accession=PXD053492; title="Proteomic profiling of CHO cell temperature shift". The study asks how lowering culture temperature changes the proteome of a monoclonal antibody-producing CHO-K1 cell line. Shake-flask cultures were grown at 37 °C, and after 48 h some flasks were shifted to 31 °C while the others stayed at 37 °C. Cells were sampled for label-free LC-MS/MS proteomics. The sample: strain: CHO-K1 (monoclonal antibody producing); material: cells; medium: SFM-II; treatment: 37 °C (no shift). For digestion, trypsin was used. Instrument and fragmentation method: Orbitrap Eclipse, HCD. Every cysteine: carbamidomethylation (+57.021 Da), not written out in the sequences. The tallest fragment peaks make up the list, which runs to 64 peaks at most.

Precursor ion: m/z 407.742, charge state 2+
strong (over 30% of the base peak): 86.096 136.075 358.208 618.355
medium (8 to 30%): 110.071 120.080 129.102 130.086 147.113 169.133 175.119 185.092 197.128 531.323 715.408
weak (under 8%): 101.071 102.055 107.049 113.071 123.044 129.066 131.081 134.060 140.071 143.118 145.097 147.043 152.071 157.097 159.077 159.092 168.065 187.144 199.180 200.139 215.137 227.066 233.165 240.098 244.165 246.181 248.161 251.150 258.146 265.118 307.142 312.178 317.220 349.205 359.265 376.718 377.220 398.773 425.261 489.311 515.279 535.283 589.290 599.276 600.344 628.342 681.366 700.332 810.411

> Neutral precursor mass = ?
Take the m/z, subtract 1.00728, multiply what remains by 2, and you get 813.469 Da.

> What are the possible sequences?
VPSGSLVR
Confidence: almost certain
Also possible: none found

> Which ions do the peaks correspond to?
86.096 L/I immonium | 157.097 int(PS-CO) | 169.133 a2 | 175.119 y1 | 185.092 int(PS) | 197.128 b2 | 258.146 int(GSL) | 349.205 y7-H2O^2 | 358.208 y7^2 | 531.323 y5 | 600.344 y6-H2O | 618.355 y6 | 715.408 y7

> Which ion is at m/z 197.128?
At m/z 197.128 the ion is b2, which denotes the first 2 residues (VP), charge 1+.